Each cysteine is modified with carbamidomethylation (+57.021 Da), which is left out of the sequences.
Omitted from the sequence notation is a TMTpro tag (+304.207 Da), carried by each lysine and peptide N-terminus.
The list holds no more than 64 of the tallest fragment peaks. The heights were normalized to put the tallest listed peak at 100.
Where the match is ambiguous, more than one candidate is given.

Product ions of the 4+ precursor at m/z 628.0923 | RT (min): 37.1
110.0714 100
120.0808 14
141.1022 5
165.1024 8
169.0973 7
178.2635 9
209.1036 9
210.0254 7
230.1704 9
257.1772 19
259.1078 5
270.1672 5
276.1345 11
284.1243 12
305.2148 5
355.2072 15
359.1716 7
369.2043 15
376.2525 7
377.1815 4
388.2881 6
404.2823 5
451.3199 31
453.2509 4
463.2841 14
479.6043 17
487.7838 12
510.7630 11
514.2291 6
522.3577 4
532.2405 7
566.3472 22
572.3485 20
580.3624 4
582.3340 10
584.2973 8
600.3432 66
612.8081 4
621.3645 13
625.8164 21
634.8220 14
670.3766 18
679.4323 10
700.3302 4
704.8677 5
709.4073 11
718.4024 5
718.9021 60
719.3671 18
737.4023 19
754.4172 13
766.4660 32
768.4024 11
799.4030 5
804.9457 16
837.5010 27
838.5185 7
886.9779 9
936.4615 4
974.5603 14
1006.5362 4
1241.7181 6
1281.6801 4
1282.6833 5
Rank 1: ASHHPADFTPAVHASLDK
Conf.: confident
Formula: C100[13C]14H175N27[15N]4O32 | Monoisotopic mass: 2508.3371 Da | Mass error: +1.2 ppm | Cleavages seen: 14 of 17 | Observed mass: 2508.340 Da | Peptide ends: one end was not made by the enzyme | Residues the ladder does not order: P5-A6, P10-V12
Ion assignments:
451.3199,y1+ +K
566.3472,y2+ +D
679.4323,y3+ +L
766.4660,y4+ +S
837.5010,y5+ +A
974.5603,y6+ +H
487.7838,y6++
1241.7181,y9+ +PAV
621.3645,y9++
886.9779,y14++
376.2525,b1+ +A
463.2841,b2+ +S
600.3432,b3+ +H
737.4023,b4+ +H
369.2043,b4++
453.2509,b6++ +PA
510.7630,b7++ +D
584.2973,b8++ +F
634.8220,b9++ +T
768.4024,b12++ +PAV
582.3340,b3-H2O+
625.8164,b9-H2O++
572.3485,a3+
709.4073,a4+
141.1022,internal PA-CO
169.0973,internal PA
209.1036,internal HA
284.1243,internal PAD
532.2405,internal PADFT
110.0714,imm(H)
120.0808,imm(F)
305.2148,cleaved tag

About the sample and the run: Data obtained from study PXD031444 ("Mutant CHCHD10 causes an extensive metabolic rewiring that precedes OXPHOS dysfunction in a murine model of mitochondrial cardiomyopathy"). Derived from Mus musculus. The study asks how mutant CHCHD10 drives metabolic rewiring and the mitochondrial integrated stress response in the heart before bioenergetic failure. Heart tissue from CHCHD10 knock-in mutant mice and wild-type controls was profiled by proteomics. Proteolysis: trypsin. The spectra come from Orbitrap Fusion Lumos, and fragmentation was by HCD.